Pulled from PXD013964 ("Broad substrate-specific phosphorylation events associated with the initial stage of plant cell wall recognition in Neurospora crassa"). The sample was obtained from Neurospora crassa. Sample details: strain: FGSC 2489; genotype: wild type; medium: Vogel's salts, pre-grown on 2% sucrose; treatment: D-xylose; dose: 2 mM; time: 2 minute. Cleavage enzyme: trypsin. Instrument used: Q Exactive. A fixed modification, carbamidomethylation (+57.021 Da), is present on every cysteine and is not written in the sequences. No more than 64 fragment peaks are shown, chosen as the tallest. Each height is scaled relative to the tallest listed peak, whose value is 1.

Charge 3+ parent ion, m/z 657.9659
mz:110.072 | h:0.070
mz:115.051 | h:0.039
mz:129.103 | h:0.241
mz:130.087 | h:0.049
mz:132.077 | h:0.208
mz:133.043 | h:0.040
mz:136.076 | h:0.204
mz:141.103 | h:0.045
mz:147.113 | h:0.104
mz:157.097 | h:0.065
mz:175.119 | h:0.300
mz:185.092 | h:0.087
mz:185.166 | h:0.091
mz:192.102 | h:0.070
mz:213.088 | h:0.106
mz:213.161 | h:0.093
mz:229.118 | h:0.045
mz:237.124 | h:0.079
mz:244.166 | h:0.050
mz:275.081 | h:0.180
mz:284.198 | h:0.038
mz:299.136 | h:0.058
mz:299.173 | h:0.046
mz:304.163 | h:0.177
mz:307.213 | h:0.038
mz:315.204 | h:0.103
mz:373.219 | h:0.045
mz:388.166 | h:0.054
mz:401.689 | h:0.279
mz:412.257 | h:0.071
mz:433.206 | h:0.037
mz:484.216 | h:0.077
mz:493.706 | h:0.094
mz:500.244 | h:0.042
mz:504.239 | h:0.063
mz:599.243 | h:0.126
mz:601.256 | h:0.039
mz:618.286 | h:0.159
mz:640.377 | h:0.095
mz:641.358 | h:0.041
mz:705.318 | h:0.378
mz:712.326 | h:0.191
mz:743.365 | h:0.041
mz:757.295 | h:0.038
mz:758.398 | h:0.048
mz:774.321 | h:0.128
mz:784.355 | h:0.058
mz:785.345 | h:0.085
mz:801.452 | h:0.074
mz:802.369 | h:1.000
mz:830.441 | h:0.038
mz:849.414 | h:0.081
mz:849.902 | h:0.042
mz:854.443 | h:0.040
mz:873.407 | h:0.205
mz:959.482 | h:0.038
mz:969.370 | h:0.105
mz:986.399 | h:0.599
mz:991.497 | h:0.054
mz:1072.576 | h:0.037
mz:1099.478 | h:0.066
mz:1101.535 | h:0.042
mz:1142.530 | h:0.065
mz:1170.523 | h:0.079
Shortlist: {"NCLDRDPDIAPSNAEER": "99%"}
Mods: only the fixed ones
Elemental formula: C78H126N26O32S
Share of listed intensity explained: 65%
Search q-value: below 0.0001
Taxon: Neurospora crassa
Residues whose order the peaks leave open: N1-C2, D4-D6, P7-D8
Peak identities: 133.043 -> imm C(cam), 157.097 -> int(PS-CO), 175.119 -> y1, 185.092 -> int(PS), 213.088 -> int(DP), 229.118 -> int(LD), 275.081 -> b2, 299.136 -> int(PSN), 304.163 -> y2, 388.166 -> b3, 401.689 -> y7++, 433.206 -> y3, 484.216 -> int(DRDP), 493.706 -> b8++, 500.244 -> int(LDRD), 504.239 -> y4, 601.256 -> y5-NH3, 618.286 -> y5, 705.318 -> y6, 757.295 -> b6-NH3, 774.321 -> b6, 784.355 -> y7-H2O, 785.345 -> y7-NH3, 802.369 -> y7, 849.414 -> y15++, 873.407 -> y8, 969.370 -> b8-NH3, 986.399 -> b8, 1099.478 -> b9, 1142.530 -> a10, 1170.523 -> b10